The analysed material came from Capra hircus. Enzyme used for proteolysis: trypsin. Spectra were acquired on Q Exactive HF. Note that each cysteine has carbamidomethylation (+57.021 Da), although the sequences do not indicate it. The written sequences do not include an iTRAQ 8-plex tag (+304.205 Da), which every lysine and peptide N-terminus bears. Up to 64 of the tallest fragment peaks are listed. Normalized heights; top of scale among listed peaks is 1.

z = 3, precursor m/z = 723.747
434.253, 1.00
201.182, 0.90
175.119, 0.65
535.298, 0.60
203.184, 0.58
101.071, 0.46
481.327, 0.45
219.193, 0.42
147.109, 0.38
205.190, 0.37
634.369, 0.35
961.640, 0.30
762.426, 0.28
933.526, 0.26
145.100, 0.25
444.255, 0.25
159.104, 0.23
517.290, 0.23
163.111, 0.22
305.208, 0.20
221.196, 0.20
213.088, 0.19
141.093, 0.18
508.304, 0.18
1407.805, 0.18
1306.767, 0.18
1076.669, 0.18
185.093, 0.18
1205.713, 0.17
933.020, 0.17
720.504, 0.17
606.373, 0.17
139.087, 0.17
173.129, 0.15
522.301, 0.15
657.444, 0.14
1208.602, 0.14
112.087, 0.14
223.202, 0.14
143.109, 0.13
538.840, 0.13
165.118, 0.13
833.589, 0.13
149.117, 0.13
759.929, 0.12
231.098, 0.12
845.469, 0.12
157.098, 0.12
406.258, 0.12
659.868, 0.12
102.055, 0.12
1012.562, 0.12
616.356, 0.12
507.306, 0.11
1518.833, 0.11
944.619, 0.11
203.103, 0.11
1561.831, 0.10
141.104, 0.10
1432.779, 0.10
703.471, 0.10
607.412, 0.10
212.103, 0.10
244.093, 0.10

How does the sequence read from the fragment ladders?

Taking the precursor at m/z 723.747 with its charge of 3+, we get a neutral mass of 2168.219 Da.

y series, read from the C-terminus, beginning at water plus a proton (19.018):
y1 175.119: +156.101 = R
y2 607.412: +432.293 = K(+304.21)
y3 720.504: +113.092 = L/I
y4 833.589: +113.085 = L/I
y5 961.640: +128.051 = Q
y6 1076.669: +115.029 = D
y7 1205.713: +129.044 = E
y8 1306.767: +101.054 = T
y9 1407.805: +101.038 = T
End of the y ladder to MH+: 761.42 = an unread stretch

b series, read from the N-terminus, beginning at a proton (1.007):
b1 434.253: +433.246 = E with the terminal +304.21
b2 535.298: +101.045 = T
b3 634.369: +99.071 = V
b4 762.426: +128.057 = Q
b ion 1208.602: +446.176 = an unread stretch

Matched peptide: ETVQTTEDQILKR. Calculated mass: 2168.226 Da. Telling L from I takes more than these masses.

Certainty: very strong
Peak annotations: Q immonium = 101.07, E immonium = 102.06, R-NH3 immonium = 112.09, y1 = 175.12, internal TT-H2O = 185.09, internal TT = 203.10, internal TE-H2O = 213.09, internal TE = 231.10, internal DQ = 244.09, a1 = 406.26, b1 = 434.25, y5++ = 481.33, a2 = 507.31, b2-H2O = 517.29, b2 = 535.30, y6++ = 538.84, a3 = 606.37, y2 = 607.41, b3-H2O = 616.36, b3 = 634.37, y3-NH3 = 703.47, y3 = 720.50, y10-NH3++ = 759.93, b4 = 762.43, y4 = 833.59, b5-H2O = 845.47, y5-NH3 = 944.62, y5 = 961.64, y6 = 1076.67, y7 = 1205.71, b8 = 1208.60, y8 = 1306.77, y9 = 1407.81, y10-NH3 = 1518.83